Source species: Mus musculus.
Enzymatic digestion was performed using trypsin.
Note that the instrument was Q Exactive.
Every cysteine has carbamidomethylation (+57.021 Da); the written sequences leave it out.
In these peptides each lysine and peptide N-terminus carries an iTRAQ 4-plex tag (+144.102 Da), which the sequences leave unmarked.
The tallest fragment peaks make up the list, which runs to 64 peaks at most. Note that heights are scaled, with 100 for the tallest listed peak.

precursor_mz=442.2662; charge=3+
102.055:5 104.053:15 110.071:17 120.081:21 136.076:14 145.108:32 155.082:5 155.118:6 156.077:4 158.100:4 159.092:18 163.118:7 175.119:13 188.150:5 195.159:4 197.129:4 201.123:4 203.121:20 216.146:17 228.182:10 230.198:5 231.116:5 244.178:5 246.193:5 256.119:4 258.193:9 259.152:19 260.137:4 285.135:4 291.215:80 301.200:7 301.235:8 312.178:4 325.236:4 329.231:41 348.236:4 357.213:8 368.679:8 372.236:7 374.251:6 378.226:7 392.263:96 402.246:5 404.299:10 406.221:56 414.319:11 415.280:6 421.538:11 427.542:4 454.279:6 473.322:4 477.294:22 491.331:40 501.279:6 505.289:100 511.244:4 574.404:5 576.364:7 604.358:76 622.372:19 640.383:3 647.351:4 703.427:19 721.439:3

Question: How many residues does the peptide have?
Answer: It contains 9 residues.

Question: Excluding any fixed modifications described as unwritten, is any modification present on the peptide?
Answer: No, none.

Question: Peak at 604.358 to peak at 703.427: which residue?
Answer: The peaks are 99.069 apart, matching valine (V) with residue mass 99.068.

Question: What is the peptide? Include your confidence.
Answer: NFVVVMVTK
Estimated probability: 0.99
Also possible: none in contention

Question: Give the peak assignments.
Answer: 505.289 b3, 392.263 y2, 291.215 y1, 604.358 b4, 406.221 b2, 491.331 y3, 145.108 intact tag, 477.294 a3, 120.081 F immonium, 203.121 int VM-28, 622.372 y4, 259.152 b1, 703.427 b5, 104.053 M immonium, 378.226 a2, 576.364 a4, 374.251 y2-18, 231.116 int VM, 402.246 y6-17(2+), 473.322 y3-18, 201.123 int VT, 721.439 y5